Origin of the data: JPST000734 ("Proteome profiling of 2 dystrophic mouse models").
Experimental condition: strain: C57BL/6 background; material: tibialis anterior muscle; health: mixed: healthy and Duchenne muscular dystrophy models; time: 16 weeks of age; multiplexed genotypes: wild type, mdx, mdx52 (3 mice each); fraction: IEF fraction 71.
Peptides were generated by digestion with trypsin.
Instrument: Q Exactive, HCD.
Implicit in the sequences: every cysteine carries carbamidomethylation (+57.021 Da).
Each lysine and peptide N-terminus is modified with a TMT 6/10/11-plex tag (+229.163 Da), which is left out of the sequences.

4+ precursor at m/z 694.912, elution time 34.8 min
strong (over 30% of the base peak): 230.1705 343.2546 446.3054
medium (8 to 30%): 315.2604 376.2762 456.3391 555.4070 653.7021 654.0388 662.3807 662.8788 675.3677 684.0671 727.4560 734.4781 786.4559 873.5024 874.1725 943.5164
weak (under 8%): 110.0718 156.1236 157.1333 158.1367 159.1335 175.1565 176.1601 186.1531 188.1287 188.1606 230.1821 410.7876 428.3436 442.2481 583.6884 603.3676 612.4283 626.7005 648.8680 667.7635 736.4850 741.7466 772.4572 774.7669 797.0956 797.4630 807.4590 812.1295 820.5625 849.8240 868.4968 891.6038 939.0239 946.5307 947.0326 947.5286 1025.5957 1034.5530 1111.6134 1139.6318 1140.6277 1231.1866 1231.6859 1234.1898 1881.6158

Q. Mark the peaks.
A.
y1: 376.2762
y3: 820.5625
y3²⁺: 410.7876
y4: 891.6038
y4²⁺: 446.3054
y7²⁺: 603.3676
y10³⁺: 583.6884
y11³⁺: 626.7005
y13²⁺: 1025.5957
y13³⁺: 684.0671
y15²⁺: 1111.6134
y17³⁺: 812.1295
b1: 343.2546
b2: 456.3391
b3: 555.4070
b4: 612.4283
b5: 727.4560
b11²⁺: 786.4559
b14²⁺: 943.5164
a1: 315.2604
a2: 428.3436
whole tag: 230.1705

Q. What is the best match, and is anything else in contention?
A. IIVGDATEKGEAQDASKK
Chance of being right: 99%

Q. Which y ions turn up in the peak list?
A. y1, y3, y4, y7, y10, y11, y13, y15 and y17.

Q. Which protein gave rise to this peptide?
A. Splicing factor 45 (Rbm17, Q8JZX4), residues 277 to 294.

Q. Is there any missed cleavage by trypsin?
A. The missed-cleavage count is 2, with no cut after K9 and K17.